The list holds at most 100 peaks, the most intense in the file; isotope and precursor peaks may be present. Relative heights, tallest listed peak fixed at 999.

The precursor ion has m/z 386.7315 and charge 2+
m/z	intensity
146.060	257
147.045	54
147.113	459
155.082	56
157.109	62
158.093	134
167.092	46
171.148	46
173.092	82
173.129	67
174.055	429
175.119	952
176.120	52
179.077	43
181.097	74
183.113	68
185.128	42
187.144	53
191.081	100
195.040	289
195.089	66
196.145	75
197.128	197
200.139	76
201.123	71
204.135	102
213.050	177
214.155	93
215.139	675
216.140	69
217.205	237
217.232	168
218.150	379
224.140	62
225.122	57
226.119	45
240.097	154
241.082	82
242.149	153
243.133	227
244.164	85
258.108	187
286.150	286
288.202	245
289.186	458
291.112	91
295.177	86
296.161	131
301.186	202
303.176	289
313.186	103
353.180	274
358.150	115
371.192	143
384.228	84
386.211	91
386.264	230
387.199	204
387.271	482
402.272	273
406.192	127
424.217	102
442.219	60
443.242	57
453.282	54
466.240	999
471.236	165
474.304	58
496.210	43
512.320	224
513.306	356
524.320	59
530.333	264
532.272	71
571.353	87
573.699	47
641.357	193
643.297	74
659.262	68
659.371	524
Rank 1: LEQLAAK
Match probability: 99%
Modifications: none | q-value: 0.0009 | Species: Homo sapiens | Stretches of unproven order: none
Matched peaks:
147.113 → y1
200.139 → y2-H2O
201.123 → y2-NH3
215.139 → a2
216.140 → a2 isotope
218.150 → y2
225.122 → b2-H2O
243.133 → b2
289.186 → y3
313.186 → int QLA
353.180 → b3-H2O
371.192 → b3
402.272 → y4
513.306 → y5-NH3
530.333 → y5
641.357 → y6-H2O
659.371 → y6

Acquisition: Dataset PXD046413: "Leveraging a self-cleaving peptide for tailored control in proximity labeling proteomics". Sample organism: Homo sapiens. Experimental condition: material: cells; extract: streptavidin pull-down of biotinylated proteins. Proteolytic enzyme: trypsin. Acquisition instrument: Q Exactive HF. Where isotope peaks gave a fragment's charge, it was converted to its singly charged m/z.